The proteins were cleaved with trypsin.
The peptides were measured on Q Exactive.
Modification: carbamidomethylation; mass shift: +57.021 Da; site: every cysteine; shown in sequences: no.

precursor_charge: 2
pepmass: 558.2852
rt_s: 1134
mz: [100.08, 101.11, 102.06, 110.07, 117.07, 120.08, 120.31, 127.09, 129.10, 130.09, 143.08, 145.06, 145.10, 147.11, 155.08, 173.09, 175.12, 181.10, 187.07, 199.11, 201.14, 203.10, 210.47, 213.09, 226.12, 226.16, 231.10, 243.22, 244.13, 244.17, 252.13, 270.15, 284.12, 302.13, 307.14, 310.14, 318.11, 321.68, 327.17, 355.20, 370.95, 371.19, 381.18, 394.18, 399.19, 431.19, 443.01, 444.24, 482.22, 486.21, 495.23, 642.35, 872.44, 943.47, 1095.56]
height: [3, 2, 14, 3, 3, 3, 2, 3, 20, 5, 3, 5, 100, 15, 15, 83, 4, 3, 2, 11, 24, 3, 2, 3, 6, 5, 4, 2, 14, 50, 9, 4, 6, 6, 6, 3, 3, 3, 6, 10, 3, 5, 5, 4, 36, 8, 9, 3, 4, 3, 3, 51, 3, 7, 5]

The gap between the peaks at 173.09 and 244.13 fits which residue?
The two peaks differ by 71.04; this matches alanine (A), residue mass 71.04.

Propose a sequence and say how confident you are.
TAATEPTAEPK [0.99]

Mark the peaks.
y1 = 147.11, y2 = 244.17, y4 = 444.24, y6 = 642.35, y6(2+) = 321.68, y8 = 872.44, y9 = 943.47, b2 = 173.09, b3 = 244.13, y1-H2O = 129.10, y1-NH3 = 130.09, y2-H2O = 226.16, y3-H2O = 355.20, b2-H2O = 155.08, b3-H2O = 226.12, b4-H2O = 327.17, a2 = 145.10, internal AA = 143.08, internal PT-H2O = 181.10, internal PT = 199.11, internal TE-CO = 203.10, internal TE-H2O = 213.09, internal TE = 231.10, internal PTA-H2O = 252.13, internal PTA = 270.15, internal ATE-H2O = 284.12, internal ATE = 302.13, internal ATEP = 399.19, Imm-K = 101.11, Imm-E = 102.06

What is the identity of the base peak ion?
m/z 145.10 is identified as a2, representing the first 2 residues (TA), charge 1+, minus CO.

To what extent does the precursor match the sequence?
Computed m/z 558.2826, giving +4.7 ppm error.

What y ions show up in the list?
y1, y2, y4, y6, y8 and y9.